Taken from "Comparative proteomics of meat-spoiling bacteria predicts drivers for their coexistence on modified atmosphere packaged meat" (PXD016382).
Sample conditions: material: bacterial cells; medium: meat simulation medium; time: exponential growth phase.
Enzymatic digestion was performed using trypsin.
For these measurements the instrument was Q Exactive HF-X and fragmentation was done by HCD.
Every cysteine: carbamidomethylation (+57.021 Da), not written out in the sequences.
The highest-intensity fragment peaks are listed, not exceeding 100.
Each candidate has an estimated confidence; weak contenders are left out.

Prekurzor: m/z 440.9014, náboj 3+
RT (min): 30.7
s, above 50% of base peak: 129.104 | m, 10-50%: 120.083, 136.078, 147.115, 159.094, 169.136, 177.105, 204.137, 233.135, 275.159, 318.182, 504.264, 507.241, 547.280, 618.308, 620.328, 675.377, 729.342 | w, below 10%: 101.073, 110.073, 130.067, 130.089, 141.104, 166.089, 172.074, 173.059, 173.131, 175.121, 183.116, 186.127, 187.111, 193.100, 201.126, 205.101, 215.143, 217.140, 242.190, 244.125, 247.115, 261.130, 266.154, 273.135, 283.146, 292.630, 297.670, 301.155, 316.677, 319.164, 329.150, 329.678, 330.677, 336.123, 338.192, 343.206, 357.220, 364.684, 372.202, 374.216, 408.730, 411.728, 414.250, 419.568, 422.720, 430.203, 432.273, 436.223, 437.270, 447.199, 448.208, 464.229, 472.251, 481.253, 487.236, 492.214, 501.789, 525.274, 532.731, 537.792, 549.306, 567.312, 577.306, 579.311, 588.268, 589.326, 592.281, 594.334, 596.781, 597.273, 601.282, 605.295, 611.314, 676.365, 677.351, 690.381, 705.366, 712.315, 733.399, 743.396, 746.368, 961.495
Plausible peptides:
1. VM[Oxidation]IEVAKEEEK | probable, 90%
Molecular formula: C56H97N13O21S | Precursor mass error: +13.7 ppm | Intensity explained: 18% | Protein: Co-chaperonin GroES (groES, A0A2R7ZWK1)
Fragment assignments: 147.115 -> y1, 961.495 -> y8, 481.253 -> y8^2+, 537.792 -> y9^2+, 611.314 -> y10^2+, 247.115 -> b2, 129.104 -> y1-H2O, 130.089 -> y1-NH3, 472.251 -> y8-H2O^2+, 579.311 -> y10-CH4SO^2+, 183.116 -> b2-CH4SO, 419.568 -> p-CH4SO^3+